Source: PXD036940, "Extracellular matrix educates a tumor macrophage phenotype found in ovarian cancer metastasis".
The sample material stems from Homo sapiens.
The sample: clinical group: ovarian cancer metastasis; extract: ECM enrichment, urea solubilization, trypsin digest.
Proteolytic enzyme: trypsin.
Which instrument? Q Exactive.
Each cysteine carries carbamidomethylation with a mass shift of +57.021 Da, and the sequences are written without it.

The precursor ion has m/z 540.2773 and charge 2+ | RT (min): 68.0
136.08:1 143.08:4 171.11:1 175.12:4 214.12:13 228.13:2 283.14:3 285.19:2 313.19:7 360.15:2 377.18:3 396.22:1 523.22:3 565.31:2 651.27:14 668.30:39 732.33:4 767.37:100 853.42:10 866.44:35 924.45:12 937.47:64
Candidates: {"[Carbamyl]-VAVVQYSDR": 0.85}
Modifications: carbamylation on the N-terminus | Elemental formula: C46H74N14O16 | Mass error: -0.6 ppm | Matched intensity: 90% | Cleavages seen: 6 of 8 | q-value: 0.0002 | Protein: Collagen alpha-3(VI) chain (COL6A3, P12111) | Protein positions: 1067-1075 | Taxon: Homo sapiens | Precursor neutral mass: 1078.540 Da
What each peak is: imm. Y (136.08), b1 (143.08), internal AV (171.11), y1 (175.12), b2 (214.12), internal VQ (228.13), a3 (285.19), b3 (313.19), y3-NH3 (360.15), y3 (377.18), y4-NH3 (523.22), y5-NH3 (651.27), y5 (668.30), y6 (767.37), y7 (866.44), y8 (937.47)